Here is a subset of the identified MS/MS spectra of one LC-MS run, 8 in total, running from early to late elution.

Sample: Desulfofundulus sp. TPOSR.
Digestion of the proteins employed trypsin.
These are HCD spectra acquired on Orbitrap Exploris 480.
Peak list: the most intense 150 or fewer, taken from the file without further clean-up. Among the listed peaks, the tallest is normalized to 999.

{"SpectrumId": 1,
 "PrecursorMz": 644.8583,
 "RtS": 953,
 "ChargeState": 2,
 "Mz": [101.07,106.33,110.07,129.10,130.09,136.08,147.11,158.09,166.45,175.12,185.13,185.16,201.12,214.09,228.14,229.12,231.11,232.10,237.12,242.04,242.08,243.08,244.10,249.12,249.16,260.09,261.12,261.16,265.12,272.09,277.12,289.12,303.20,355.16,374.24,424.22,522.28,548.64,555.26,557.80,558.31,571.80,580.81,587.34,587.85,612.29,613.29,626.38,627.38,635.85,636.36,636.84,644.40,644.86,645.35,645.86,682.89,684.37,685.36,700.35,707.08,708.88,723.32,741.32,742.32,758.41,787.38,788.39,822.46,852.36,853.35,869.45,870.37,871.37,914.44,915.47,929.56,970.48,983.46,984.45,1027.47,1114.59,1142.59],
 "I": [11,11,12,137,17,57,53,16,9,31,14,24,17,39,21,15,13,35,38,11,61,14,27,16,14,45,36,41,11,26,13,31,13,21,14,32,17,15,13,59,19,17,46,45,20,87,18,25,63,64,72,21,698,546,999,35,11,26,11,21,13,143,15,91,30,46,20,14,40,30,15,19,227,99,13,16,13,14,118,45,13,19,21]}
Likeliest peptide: DLMARAEKAGVK - high, 90%
Modifications: none
Formula: C54H97N17O17S
Share of listed intensity explained: 21%
Observed mass: 1287.702 Da
Annotation:
| m/z | ion |
|---|---|
| 129.10 | y1-H2O |
| 130.09 | y1-NH3 |
| 147.11 | y1 |
| 201.12 | a2 |
| 229.12 | b2 |
| 303.20 | y3 |
| 374.24 | y4 |
| 522.28 | y10-NH3^2 |
| 571.80 | b11^2 |
| 587.34 | y11^2 |
| 587.85 | y11^2 isotope |
| 635.85 | precursor-H2O^2 |
| 644.86 | precursor^2 |
| 787.38 | b7 |
| 915.47 | b8 |
| 929.56 | y9 |
| 1142.59 | b11 |

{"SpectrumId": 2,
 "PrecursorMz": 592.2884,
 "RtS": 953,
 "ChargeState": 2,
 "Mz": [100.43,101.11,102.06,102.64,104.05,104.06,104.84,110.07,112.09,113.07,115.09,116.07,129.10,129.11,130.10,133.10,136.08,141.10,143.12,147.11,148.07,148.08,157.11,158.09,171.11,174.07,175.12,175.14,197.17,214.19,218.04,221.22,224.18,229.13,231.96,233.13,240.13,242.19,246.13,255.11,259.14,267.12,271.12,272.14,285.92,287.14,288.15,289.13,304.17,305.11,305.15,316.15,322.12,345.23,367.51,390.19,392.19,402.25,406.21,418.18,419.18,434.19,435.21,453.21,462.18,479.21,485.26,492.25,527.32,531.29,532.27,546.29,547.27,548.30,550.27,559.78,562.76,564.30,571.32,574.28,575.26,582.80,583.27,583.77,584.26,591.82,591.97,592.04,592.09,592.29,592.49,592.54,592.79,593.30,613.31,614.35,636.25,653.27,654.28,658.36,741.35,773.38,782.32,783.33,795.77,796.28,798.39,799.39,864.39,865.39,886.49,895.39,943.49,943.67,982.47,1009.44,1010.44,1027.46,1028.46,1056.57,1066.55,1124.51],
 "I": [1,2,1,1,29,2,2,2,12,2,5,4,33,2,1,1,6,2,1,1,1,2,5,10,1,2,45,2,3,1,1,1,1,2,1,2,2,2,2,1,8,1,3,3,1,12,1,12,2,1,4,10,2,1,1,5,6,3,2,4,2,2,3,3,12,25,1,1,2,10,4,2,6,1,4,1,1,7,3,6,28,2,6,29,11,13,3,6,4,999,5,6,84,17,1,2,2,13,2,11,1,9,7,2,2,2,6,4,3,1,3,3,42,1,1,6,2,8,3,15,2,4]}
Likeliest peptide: RYSMDELNR - high, 90%
Modifications: none
Formula: C48H78N16O17S
Share of listed intensity explained: 12%
Observed mass: 1182.562 Da
Annotation:
| m/z | ion |
|---|---|
| 102.06 | imm(E) |
| 104.05 | imm(M) |
| 112.09 | imm(R-NH3) |
| 129.11 | a1 |
| 136.08 | imm(Y) |
| 157.11 | y1-H2O |
| 158.09 | y1-NH3 |
| 175.12 | y1 |
| 272.14 | y2-NH3 |
| 402.25 | y3 |
| 531.29 | y4 |
| 583.77 | precursor-NH3^2 |
| 636.25 | b5-NH3 |
| 653.27 | b5 |
| 654.28 | b5 isotope |
| 782.32 | b6 |
| 783.33 | b6 isotope |
| 864.39 | y7 |
| 865.39 | y7 isotope |
| 895.39 | b7 |
| 1009.44 | b8 |
| 1010.44 | b8 isotope |
| 1027.46 | y8 |
| 1028.46 | y8 isotope |

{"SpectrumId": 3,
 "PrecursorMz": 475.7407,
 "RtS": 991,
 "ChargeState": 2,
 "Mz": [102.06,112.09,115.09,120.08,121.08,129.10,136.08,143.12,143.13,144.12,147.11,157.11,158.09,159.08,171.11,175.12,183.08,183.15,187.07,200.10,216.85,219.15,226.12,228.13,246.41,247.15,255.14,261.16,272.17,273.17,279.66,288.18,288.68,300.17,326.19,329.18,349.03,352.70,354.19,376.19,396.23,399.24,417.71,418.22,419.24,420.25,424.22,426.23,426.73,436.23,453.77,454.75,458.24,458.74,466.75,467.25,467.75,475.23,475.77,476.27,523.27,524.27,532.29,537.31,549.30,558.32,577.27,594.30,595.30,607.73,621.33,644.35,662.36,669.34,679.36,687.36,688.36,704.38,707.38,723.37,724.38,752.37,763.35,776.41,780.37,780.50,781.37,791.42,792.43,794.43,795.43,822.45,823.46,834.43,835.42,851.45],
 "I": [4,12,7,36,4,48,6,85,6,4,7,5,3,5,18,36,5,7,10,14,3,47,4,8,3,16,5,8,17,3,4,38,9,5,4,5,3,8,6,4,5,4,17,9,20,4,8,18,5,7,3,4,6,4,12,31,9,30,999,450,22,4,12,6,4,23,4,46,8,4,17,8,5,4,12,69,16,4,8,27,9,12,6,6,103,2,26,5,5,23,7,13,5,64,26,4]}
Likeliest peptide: GIGEASFNR - very high, 98%
Modifications: none
Formula: C40H63N13O14
Share of listed intensity explained: 16%
Observed mass: 949.467 Da
Annotation:
| m/z | ion |
|---|---|
| 102.06 | imm(E) |
| 112.09 | imm(R-NH3) |
| 120.08 | imm(F) |
| 121.08 | imm(F) isotope |
| 143.12 | a2 |
| 144.12 | a2 isotope |
| 157.11 | y1-H2O |
| 158.09 | y1-NH3 |
| 171.11 | b2 |
| 175.12 | y1 |
| 228.13 | b3 |
| 418.22 | y3-H2O |
| 436.23 | y3 |
| 523.27 | y4 |
| 524.27 | y4 isotope |
| 594.30 | y5 |
| 595.30 | y5 isotope |
| 763.35 | y7-NH3 |
| 780.37 | y7 |
| 781.37 | y7 isotope |

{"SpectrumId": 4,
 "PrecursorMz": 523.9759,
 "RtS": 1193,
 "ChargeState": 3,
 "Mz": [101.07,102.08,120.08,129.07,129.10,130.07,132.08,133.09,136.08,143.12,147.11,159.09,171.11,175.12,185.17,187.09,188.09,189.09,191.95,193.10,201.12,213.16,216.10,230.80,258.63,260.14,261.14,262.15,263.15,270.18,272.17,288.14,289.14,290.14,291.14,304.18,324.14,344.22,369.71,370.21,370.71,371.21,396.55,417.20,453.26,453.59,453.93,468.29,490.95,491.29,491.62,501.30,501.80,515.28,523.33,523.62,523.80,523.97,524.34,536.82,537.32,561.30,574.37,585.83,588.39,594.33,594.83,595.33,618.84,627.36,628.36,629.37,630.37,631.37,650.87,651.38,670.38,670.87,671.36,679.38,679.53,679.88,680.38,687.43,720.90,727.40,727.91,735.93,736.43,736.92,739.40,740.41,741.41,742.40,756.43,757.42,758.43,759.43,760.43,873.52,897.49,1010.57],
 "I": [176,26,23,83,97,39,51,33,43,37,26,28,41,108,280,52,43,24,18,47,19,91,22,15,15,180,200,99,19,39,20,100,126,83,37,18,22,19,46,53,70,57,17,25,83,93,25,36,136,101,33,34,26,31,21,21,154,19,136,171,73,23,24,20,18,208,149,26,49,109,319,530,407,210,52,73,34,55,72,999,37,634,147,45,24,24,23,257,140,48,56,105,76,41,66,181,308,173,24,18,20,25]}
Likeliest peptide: VLGLDAAKDSVAVRR - very high, 99%
Modifications: none
Formula: C67H120N22O21
Share of listed intensity explained: 41%
Observed mass: 1568.906 Da
Annotation:
| m/z | ion |
|---|---|
| 175.12 | y1 |
| 185.17 | a2 |
| 213.16 | b2 |
| 270.18 | b3 |
| 344.22 | y6^2 |
| 490.95 | y14^3 |
| 491.29 | y14^3 isotope |
| 491.62 | y14^3 2nd isotope |
| 501.30 | y9^2 |
| 501.80 | y9^2 isotope |
| 536.82 | y10^2 |
| 537.32 | y10^2 isotope |
| 594.33 | y11^2 |
| 594.83 | y11^2 isotope |
| 595.33 | y11^2 2nd isotope |
| 650.87 | y12^2 |
| 651.38 | y12^2 isotope |
| 670.38 | y13-H2O^2 |
| 670.87 | y13-NH3^2 |
| 679.38 | y13^2 |
| 679.88 | y13^2 isotope |
| 680.38 | y13^2 2nd isotope |
| 687.43 | y6 |
| 727.40 | y14-NH3^2 |
| 727.91 | y14-NH3^2 isotope |
| 735.93 | y14^2 |
| 736.43 | y14^2 isotope |
| 736.92 | y14^2 2nd isotope |

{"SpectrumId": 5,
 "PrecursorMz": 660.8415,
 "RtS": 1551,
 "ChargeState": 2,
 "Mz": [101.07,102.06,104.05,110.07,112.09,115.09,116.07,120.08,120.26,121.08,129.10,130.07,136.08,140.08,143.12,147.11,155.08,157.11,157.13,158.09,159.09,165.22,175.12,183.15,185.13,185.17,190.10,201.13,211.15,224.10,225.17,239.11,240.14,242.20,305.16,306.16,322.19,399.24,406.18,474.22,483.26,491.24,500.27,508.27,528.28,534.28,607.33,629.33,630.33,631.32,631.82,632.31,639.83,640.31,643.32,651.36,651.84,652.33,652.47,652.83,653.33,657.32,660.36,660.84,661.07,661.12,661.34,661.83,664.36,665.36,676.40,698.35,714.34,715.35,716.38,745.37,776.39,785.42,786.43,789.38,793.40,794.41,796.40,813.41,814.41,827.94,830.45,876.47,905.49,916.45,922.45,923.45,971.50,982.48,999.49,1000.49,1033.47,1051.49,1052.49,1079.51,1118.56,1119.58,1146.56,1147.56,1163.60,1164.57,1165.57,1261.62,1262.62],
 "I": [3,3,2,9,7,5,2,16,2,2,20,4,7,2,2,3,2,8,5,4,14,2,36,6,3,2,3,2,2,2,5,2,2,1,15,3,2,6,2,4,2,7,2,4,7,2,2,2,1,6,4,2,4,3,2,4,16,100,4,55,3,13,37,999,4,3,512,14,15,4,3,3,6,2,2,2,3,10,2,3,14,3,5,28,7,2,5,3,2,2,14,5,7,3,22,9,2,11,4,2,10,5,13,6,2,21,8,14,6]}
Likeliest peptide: RIEEEGVWFR - very high, 99%
Modifications: none
Formula: C60H89N17O17
Share of listed intensity explained: 89%
Observed mass: 1319.668 Da
Annotation:
| m/z | ion |
|---|---|
| 102.06 | imm(E) |
| 112.09 | imm(R-NH3) |
| 120.08 | imm(F) |
| 121.08 | imm(F) isotope |
| 157.11 | y1-H2O |
| 158.09 | y1-NH3 |
| 159.09 | imm(W) |
| 175.12 | y1 |
| 242.20 | a2 |
| 305.16 | y2-NH3 |
| 306.16 | y2-NH3 isotope |
| 322.19 | y2 |
| 399.24 | b3 |
| 491.24 | y3-NH3 |
| 508.27 | y3 |
| 528.28 | b4 |
| 629.33 | a5 |
| 630.33 | a5 isotope |
| 651.84 | precursor-H2O^2 |
| 652.33 | precursor-NH3^2 |
| 652.83 | precursor-NH3^2 isotope |
| 653.33 | precursor-NH3^2 2nd isotope |
| 657.32 | b5 |
| 660.84 | precursor^2 |
| 661.34 | precursor^2 isotope |
| 664.36 | y5 |
| 665.36 | y5 isotope |
| 714.34 | b6 |
| 715.35 | b6 isotope |
| 785.42 | a7 |
| 786.43 | a7 isotope |
| 793.40 | y6 |
| 813.41 | b7 |
| 814.41 | b7 isotope |
| 922.45 | y7 |
| 923.45 | y7 isotope |
| 971.50 | a8 |
| 999.49 | b8 |
| 1000.49 | b8 isotope |
| 1033.47 | y8-H2O |
| 1051.49 | y8 |
| 1052.49 | y8 isotope |
| 1118.56 | a9 |
| 1146.56 | b9 |
| 1147.56 | b9 isotope |
| 1164.57 | y9 |
| 1165.57 | y9 isotope |

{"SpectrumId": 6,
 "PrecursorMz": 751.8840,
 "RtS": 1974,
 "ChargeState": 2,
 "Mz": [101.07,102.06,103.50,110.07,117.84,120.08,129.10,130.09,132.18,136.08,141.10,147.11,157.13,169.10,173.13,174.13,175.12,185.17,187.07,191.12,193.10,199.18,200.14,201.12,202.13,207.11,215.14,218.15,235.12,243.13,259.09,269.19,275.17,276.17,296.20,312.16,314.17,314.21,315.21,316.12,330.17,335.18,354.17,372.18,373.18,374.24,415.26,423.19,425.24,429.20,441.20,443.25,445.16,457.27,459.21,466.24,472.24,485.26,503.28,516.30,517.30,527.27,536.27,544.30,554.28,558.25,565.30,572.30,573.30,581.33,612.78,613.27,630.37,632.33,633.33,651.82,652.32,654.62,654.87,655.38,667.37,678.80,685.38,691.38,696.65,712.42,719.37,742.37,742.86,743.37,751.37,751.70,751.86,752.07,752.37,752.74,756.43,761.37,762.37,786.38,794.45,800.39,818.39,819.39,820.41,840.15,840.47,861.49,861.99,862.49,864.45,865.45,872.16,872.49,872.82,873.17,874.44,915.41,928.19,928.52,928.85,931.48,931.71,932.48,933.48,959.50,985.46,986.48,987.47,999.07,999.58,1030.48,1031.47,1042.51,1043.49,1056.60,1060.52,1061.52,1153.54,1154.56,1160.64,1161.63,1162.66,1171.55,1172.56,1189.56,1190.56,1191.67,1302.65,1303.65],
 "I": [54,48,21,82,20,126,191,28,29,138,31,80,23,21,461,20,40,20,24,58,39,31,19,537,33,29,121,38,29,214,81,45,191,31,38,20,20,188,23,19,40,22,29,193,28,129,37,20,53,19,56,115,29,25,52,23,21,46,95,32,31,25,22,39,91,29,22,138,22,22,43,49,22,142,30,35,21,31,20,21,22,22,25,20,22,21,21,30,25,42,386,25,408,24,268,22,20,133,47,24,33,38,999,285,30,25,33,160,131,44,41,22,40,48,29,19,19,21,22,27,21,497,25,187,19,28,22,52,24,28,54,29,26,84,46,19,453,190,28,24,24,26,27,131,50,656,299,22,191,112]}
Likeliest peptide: SLIEELGEEEVGAK - very high, 99%
Modifications: none
Formula: C64H107N15O26
Share of listed intensity explained: 67%
Observed mass: 1501.753 Da
Annotation:
| m/z | ion |
|---|---|
| 102.06 | imm(E) |
| 129.10 | y1-H2O |
| 130.09 | y1-NH3 |
| 147.11 | y1 |
| 173.13 | a2 |
| 174.13 | a2 isotope |
| 187.07 | internal GE |
| 200.14 | y2-H2O |
| 201.12 | b2 |
| 202.13 | b2 isotope |
| 215.14 | internal IE-CO |
| 218.15 | y2 |
| 243.13 | internal IE |
| 259.09 | internal EE |
| 275.17 | y3 |
| 276.17 | y3 isotope |
| 296.20 | b3-H2O |
| 314.21 | b3 |
| 315.21 | b3 isotope |
| 316.12 | internal GEE |
| 354.17 | internal IEE-H2O |
| 372.18 | internal IEE |
| 373.18 | internal IEE isotope |
| 374.24 | y4 |
| 415.26 | a4 |
| 425.24 | b4-H2O |
| 429.20 | internal EELG |
| 443.25 | b4 |
| 445.16 | internal GEEE |
| 466.24 | y9^2 |
| 485.26 | internal LIEE |
| 503.28 | y5 |
| 544.30 | a5 |
| 554.28 | b5-H2O |
| 572.30 | b5 |
| 573.30 | b5 isotope |
| 632.33 | y6 |
| 633.33 | y6 isotope |
| 667.37 | b6-H2O |
| 685.38 | b6 |
| 743.37 | precursor-NH3^2 |
| 761.37 | y7 |
| 762.37 | y7 isotope |
| 800.39 | y8-H2O |
| 818.39 | y8 |
| 819.39 | y8 isotope |
| 931.48 | y9 |
| 932.48 | y9 isotope |
| 933.48 | y9 2nd isotope |
| 1042.51 | y10-H2O |
| 1043.49 | y10-NH3 |
| 1060.52 | y10 |
| 1061.52 | y10 isotope |
| 1171.55 | y11-H2O |
| 1172.56 | y11-H2O isotope |
| 1189.56 | y11 |
| 1190.56 | y11 isotope |
| 1302.65 | y12 |
| 1303.65 | y12 isotope |

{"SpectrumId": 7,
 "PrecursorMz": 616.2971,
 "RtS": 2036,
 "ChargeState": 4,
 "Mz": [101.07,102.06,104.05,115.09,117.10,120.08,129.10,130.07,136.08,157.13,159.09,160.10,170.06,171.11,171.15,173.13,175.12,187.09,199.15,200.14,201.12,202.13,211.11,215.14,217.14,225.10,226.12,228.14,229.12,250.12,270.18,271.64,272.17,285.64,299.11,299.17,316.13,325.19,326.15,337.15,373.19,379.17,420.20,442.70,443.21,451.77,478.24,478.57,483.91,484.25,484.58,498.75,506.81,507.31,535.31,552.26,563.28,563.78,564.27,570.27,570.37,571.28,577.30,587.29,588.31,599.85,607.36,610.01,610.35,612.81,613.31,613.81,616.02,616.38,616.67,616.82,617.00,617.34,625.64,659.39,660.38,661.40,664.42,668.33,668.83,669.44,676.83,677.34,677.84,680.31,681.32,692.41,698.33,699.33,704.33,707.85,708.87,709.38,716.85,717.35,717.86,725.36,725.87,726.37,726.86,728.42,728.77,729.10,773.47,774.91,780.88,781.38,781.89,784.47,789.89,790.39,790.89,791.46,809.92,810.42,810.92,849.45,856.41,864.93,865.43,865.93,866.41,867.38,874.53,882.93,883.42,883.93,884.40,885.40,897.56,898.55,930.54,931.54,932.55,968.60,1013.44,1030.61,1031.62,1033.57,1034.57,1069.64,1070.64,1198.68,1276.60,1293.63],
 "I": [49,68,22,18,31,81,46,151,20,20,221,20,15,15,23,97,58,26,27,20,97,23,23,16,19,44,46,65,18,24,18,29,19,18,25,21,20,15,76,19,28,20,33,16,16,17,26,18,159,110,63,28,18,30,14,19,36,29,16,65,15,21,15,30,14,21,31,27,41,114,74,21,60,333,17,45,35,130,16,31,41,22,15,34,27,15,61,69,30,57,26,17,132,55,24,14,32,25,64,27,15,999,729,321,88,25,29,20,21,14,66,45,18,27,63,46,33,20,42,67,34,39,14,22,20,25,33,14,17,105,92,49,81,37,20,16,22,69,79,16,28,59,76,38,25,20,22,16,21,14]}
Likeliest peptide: SHTPFQWEPQVEMEELYRR - very high, 99%
Modifications: none
Formula: C110H160N30O33S
Share of listed intensity explained: 63%
Observed mass: 2461.159 Da
Annotation:
| m/z | ion |
|---|---|
| 101.07 | imm(Q) |
| 102.06 | imm(E) |
| 104.05 | imm(M) |
| 120.08 | imm(F) |
| 136.08 | imm(Y) |
| 159.09 | imm(W) |
| 160.10 | imm(W) isotope |
| 175.12 | y1 |
| 200.14 | internal QV-CO |
| 201.12 | internal VE-CO |
| 202.13 | internal VE-CO isotope |
| 211.11 | internal VE-H2O |
| 225.10 | b2 |
| 226.12 | internal PQ |
| 228.14 | internal QV |
| 229.12 | internal VE |
| 285.64 | b5^2 |
| 316.13 | internal WE |
| 325.19 | internal PQV |
| 326.15 | b3 |
| 373.19 | internal PFQ |
| 442.70 | b7^2 |
| 483.91 | y11^3 |
| 484.25 | y11^3 isotope |
| 484.58 | y11^3 2nd isotope |
| 498.75 | y7^2 |
| 552.26 | b5-H2O |
| 563.28 | y8^2 |
| 563.78 | y8^2 isotope |
| 564.27 | y8^2 2nd isotope |
| 570.27 | b5 |
| 571.28 | b5 isotope |
| 607.36 | y4 |
| 612.81 | y9^2 |
| 613.31 | y9^2 isotope |
| 613.81 | y9^2 2nd isotope |
| 668.33 | y10-NH3^2 |
| 676.83 | y10^2 |
| 677.34 | y10^2 isotope |
| 677.84 | y10^2 2nd isotope |
| 680.31 | b6-H2O |
| 681.32 | b6-H2O isotope |
| 698.33 | b6 |
| 699.33 | b6 isotope |
| 716.85 | y11-NH3^2 |
| 717.35 | y11-NH3^2 isotope |
| 717.86 | y11-NH3^2 2nd isotope |
| 725.36 | y11^2 |
| 725.87 | y11^2 isotope |
| 726.37 | y11^2 2nd isotope |
| 726.86 | y11^2 3rd isotope |
| 780.88 | y12-H2O^2 |
| 781.38 | y12-H2O^2 isotope |
| 781.89 | y12-H2O^2 2nd isotope |
| 789.89 | y12^2 |
| 790.39 | y12^2 isotope |
| 790.89 | y12^2 2nd isotope |
| 856.41 | a7 |
| 866.41 | b7-H2O |
| 867.38 | b7-NH3 |
| 882.93 | y13^2 |
| 884.40 | b7 |
| 885.40 | b7 isotope |
| 1013.44 | b8 |

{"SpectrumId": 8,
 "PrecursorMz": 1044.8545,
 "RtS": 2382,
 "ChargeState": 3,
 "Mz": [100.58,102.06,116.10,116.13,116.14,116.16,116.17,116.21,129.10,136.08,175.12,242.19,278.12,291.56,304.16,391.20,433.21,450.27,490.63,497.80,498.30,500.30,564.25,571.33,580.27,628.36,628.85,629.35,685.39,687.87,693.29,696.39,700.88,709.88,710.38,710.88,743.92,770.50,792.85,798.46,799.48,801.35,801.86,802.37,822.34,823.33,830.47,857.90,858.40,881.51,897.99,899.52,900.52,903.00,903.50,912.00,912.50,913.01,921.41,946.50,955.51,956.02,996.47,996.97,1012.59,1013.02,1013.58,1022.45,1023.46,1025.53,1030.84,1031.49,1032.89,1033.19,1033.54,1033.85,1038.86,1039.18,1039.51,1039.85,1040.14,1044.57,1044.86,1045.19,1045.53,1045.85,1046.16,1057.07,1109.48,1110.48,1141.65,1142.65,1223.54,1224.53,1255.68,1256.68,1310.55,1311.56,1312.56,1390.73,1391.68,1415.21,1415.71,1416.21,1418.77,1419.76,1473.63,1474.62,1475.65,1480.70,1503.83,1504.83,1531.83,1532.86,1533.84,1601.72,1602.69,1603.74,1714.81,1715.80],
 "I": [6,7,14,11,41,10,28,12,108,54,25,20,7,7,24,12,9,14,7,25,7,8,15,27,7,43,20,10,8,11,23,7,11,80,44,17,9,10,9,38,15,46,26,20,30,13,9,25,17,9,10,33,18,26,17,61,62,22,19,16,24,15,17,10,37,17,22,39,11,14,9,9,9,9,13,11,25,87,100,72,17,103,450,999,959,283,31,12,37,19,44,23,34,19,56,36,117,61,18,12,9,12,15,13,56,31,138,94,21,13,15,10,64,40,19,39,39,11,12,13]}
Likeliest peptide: RLMVQGLTLENYLKYSNSTVEEMEER - very high, 99%
Modifications: none
Formula: C134H218N36O46S2
Share of listed intensity explained: 80%
Observed mass: 3131.542 Da
Annotation:
| m/z | ion |
|---|---|
| 102.06 | imm(E) |
| 136.08 | imm(Y) |
| 175.12 | y1 |
| 242.19 | internal LK |
| 278.12 | internal NY |
| 304.16 | y2 |
| 391.20 | internal NYL |
| 433.21 | y3 |
| 450.27 | b8^2 |
| 497.80 | b9-H2O^2 |
| 498.30 | b9-NH3^2 |
| 500.30 | b4 |
| 564.25 | y4 |
| 571.33 | b10^2 |
| 628.36 | b5 |
| 685.39 | b6 |
| 693.29 | y5 |
| 700.88 | b12-H2O^2 |
| 709.88 | b12^2 |
| 710.38 | b12^2 isotope |
| 710.88 | b12^2 2nd isotope |
| 792.85 | y13-NH3^2 |
| 798.46 | b7 |
| 801.35 | y13^2 |
| 801.86 | y13^2 isotope |
| 802.37 | y13^2 2nd isotope |
| 822.34 | y6 |
| 823.33 | y6 isotope |
| 830.47 | b14^2 |
| 857.90 | y14^2 |
| 858.40 | y14^2 isotope |
| 881.51 | b8-H2O |
| 899.52 | b8 |
| 900.52 | b8 isotope |
| 903.00 | b15-H2O^2 |
| 903.50 | b15-H2O^2 isotope |
| 912.00 | b15^2 |
| 912.50 | b15^2 isotope |
| 913.01 | b15^2 2nd isotope |
| 921.41 | y7 |
| 946.50 | b16-H2O^2 |
| 955.51 | b16^2 |
| 956.02 | b16^2 isotope |
| 996.47 | y16^2 |
| 996.97 | y16^2 isotope |
| 1012.59 | b9 |
| 1013.58 | b9 isotope |
| 1022.45 | y8 |
| 1023.46 | y8 isotope |
| 1038.86 | precursor-H2O^3 |
| 1039.18 | precursor-NH3^3 |
| 1039.51 | precursor-NH3^3 isotope |
| 1039.85 | precursor-NH3^3 2nd isotope |
| 1044.86 | precursor^3 |
| 1045.19 | precursor^3 isotope |
| 1045.53 | precursor^3 2nd isotope |
| 1109.48 | y9 |
| 1110.48 | y9 isotope |
| 1141.65 | b10 |
| 1142.65 | b10 isotope |
| 1223.54 | y10 |
| 1255.68 | b11 |
| 1256.68 | b11 isotope |
| 1310.55 | y11 |
| 1311.56 | y11 isotope |
| 1312.56 | y11 2nd isotope |
| 1415.21 | b24^2 |
| 1415.71 | b24^2 isotope |
| 1416.21 | b24^2 2nd isotope |
| 1418.77 | b12 |
| 1473.63 | y12 |
| 1503.83 | a13 |
| 1504.83 | a13 isotope |
| 1531.83 | b13 |
| 1601.72 | y13 |
| 1714.81 | y14 |
| 1715.80 | y14 isotope |